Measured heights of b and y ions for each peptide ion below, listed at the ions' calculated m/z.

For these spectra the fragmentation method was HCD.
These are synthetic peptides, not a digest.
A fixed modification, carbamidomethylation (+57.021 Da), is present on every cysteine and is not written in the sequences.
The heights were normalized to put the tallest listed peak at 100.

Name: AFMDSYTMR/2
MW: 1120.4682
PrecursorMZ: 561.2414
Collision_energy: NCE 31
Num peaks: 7
175.119 3 y(1)
219.113 37 b(2)
407.207 6 y(3)
570.270 11 y(4)
657.302 41 y(5)
772.329 71 y(6)
903.370 100 y(7)

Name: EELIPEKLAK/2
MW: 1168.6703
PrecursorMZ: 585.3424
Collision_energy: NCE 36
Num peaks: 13
147.113 5 y(1)
218.150 4 y(2)
259.092 61 b(2)
331.234 9 y(3)
343.216 10 y(6)^2+
372.177 25 b(3)
399.758 1 y(7)^2+
459.329 13 y(4)
485.261 1 b(4)
588.372 4 y(5)
685.424 100 y(6)
798.508 13 y(7)
911.592 7 y(8)

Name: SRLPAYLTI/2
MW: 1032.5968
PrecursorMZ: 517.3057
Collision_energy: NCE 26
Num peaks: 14
132.102 16 y(1)
233.150 63 y(2)
244.140 1 b(2)
344.692 6 b(6)^2+
346.234 2 y(3)
357.224 3 b(3)
401.235 19 b(7)^2+
451.758 31 b(8)^2+
454.277 1 b(4)
525.314 12 b(5)
677.387 1 y(6)
688.378 56 b(6)
801.462 100 b(7)
902.509 29 b(8)

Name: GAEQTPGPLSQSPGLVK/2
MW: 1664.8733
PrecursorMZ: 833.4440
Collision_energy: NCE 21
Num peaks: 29
129.066 1 b(2)
147.113 4 y(1)
246.181 4 y(2)
258.108 2 b(3)
359.265 1 y(3)
386.167 1 b(4)
416.287 1 y(4)
487.215 63 b(5)
513.340 11 y(5)
541.814 1 y(11)^2+
584.267 3 b(6)
590.340 48 y(12)^2+
600.372 6 y(6)
640.864 1 y(13)^2+
641.289 5 b(7)
704.893 1 y(14)^2+
728.430 3 y(7)
738.342 1 b(8)
815.462 7 y(8)
851.426 4 b(9)
938.458 2 b(10)
1025.599 5 y(10)
1066.516 2 b(11)
1082.620 4 y(11)
1153.548 4 b(12)
1179.673 100 y(12)
1307.623 1 b(14)
1420.707 2 b(15)
1519.775 2 b(16)

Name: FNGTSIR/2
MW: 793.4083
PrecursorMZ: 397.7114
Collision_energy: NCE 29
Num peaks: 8
175.119 42 y(1)
262.119 9 b(2)
288.203 8 y(2)
324.177 3 y(6)^2+
375.235 34 y(3)
476.283 14 y(4)
533.304 100 y(5)
647.347 55 y(6)

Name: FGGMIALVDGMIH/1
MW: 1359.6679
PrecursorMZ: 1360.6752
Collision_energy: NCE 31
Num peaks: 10
156.077 96 y(1)
269.161 45 y(2)
457.223 100 y(4)
572.250 83 y(5)
577.280 59 b(6)
671.318 57 y(6)
690.364 46 b(7)
784.402 28 y(7)
855.439 40 y(8)
961.481 31 b(10)

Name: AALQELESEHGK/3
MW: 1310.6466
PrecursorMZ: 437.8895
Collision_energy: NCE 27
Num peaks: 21
143.081 63 b(2)
147.113 3 y(1)
171.100 1 y(3)^2+
204.134 21 y(2)
256.166 12 b(3)
279.138 7 y(5)^2+
341.193 29 y(3)
343.659 5 y(6)^2+
384.224 3 b(4)
400.201 14 y(7)^2+
464.722 21 y(8)^2+
470.236 9 y(4)
513.267 11 b(5)
528.751 55 y(9)^2+
557.268 62 y(5)
585.293 100 y(10)^2+
620.812 39 y(11)^2+
686.310 63 y(6)
799.394 52 y(7)
928.437 89 y(8)
1056.496 8 y(9)

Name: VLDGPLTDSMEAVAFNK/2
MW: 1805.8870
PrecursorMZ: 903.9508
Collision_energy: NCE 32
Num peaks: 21
147.113 19 y(1)
213.160 43 b(2)
261.156 64 y(2)
328.187 13 b(3)
385.208 5 b(4)
408.224 52 y(3)
479.261 100 y(4)
578.330 32 y(5)
649.367 37 y(6)
711.850 23 y(13)^2+
740.361 5 y(14)^2+
778.409 23 y(7)
898.452 4 b(9)
909.450 25 y(8)
996.482 49 y(9)
1111.509 78 y(10)
1212.557 98 y(11)
1325.641 23 y(12)
1422.693 24 y(13)
1479.715 21 y(14)
1594.742 22 y(15)

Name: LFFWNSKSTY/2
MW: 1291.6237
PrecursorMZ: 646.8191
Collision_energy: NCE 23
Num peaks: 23
182.081 33 y(1)
261.160 90 b(2)
283.129 12 y(2)
370.161 5 y(3)
408.228 29 b(3)
443.209 2 y(7)^2+
462.242 1 b(7)^2+
498.256 7 y(4)
505.758 3 b(8)^2+
516.743 56 y(8)^2+
556.282 9 b(9)^2+
585.288 17 y(5)
590.277 10 y(9)^2+
594.307 8 b(4)
699.331 47 y(6)
708.350 5 b(5)
795.382 2 b(6)
885.410 63 y(7)
923.477 5 b(7)
1010.509 9 b(8)
1032.479 100 y(8)
1111.557 20 b(9)
1179.547 9 y(9)

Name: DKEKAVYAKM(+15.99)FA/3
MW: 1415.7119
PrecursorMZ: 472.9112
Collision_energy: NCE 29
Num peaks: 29
237.123 44 y(2)
244.129 22 b(2)
251.137 2 b(4)^2+
286.656 21 b(5)^2+
292.149 4 y(5)^2+
336.190 72 b(6)^2+
373.172 22 b(3)
373.681 48 y(6)^2+
384.159 32 y(3)
417.721 21 b(7)^2+
423.215 13 y(7)^2+
453.240 5 b(8)^2+
501.267 33 b(4)
512.254 57 y(4)
517.287 22 b(9)^2+
522.781 8 y(9)^2+
572.304 42 b(5)
583.291 99 y(5)
587.302 39 y(10)^2+
590.805 21 b(10)^2+
651.350 6 y(11)^2+
664.339 25 b(11)^2+
671.372 38 b(6)
746.354 100 y(6)
834.436 6 b(7)
845.423 8 y(7)
905.473 11 b(8)
916.460 7 y(8)
1033.568 11 b(9)